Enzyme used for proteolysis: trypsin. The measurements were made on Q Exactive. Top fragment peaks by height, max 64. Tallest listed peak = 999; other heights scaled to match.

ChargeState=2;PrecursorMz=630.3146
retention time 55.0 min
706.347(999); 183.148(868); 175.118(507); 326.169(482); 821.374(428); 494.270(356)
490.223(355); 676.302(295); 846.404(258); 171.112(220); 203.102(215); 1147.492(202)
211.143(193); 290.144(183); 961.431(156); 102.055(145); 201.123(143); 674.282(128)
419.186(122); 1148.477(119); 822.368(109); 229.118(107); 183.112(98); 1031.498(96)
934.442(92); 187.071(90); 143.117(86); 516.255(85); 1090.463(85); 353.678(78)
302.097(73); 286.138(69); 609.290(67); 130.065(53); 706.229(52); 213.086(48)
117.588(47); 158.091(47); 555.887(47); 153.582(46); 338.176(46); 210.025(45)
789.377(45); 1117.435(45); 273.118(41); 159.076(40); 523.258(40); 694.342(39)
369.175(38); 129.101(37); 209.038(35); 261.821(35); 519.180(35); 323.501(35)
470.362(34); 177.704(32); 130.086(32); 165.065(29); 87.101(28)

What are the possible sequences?
LDPIDPDGVYR (99%)

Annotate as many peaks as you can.
158.091 [y1-17]; 175.118 [y1]; 183.148 [int(PI-28)]; 201.123 [a2]; 211.143 [int(PI)]; 213.086 [int(DP)]; 229.118 [b2]; 326.169 [b3]; 353.678 [y6(2+)]; 369.175 [int(PDGV)]; 494.270 [y4]; 516.255 [y9(2+)]; 609.290 [y5]; 706.347 [y6]; 821.374 [y7]
Looks chimeric with: IGEDGLWAEDR/2 at m/z 630.79, with 171.112 [b2]; 290.144 [y2]; 419.186 [y3]; 490.223 [y4]; 676.302 [y5]; 846.404 [y7]; 961.431 [y8]; 1147.492 [y10]